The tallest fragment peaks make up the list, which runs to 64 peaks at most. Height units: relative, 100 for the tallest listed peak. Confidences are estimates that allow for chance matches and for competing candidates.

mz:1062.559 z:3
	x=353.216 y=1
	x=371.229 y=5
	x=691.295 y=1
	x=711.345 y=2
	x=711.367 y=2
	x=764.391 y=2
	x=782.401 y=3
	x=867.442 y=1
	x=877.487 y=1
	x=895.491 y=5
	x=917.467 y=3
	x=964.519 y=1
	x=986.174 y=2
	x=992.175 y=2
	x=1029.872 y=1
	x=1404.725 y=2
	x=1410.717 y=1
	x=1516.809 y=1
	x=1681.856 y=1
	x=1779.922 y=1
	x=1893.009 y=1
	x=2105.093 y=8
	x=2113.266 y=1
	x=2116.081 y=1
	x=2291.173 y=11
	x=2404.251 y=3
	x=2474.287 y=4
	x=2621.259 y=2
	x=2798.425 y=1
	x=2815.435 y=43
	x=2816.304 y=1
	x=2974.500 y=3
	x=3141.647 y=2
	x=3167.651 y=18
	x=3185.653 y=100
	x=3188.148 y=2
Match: VLGTPNEAIWPDIVYLPDFKPSFPQWR
Assignment confidence: 90%
Mods: none
Elemental formula: C154H221N35O39
Calculated monoisotopic mass: 3184.6386 Da
Backbone bonds with an ion: 9 of 26
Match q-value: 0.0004
Protein's organism: Saccharomyces cerevisiae
Neutral mass: 3184.655 Da
Residues the ladder does not order: V1-T4, P5-E7, P11-D12, V14-L16, P17-K20, P21-R27
Explained peaks: p (3185.653), y23 (2815.435), y18 (2291.173), y17 (2105.093), b4 (371.229), b9 (895.491), y19 (2404.251), y7 (917.467), b8 (782.401), b7 (711.367), y11 (1404.725), b8-H2O (764.391), internal-PNEAIW (711.345), y14 (1779.922), y23-NH3 (2798.425), y15 (1893.009), b4-H2O (353.216), b9-H2O (877.487)

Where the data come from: The material is from Saccharomyces cerevisiae. Anti-HA immunoprecipitation of Whi7-HA, SP3 cleanup, trypsin digestion, TiO2 phosphopeptide enrichment, Evosep One LC, timsTOF Flex ddaPASEF positive mode. Sample details: genotype: wild type. Cleavage enzyme: trypsin.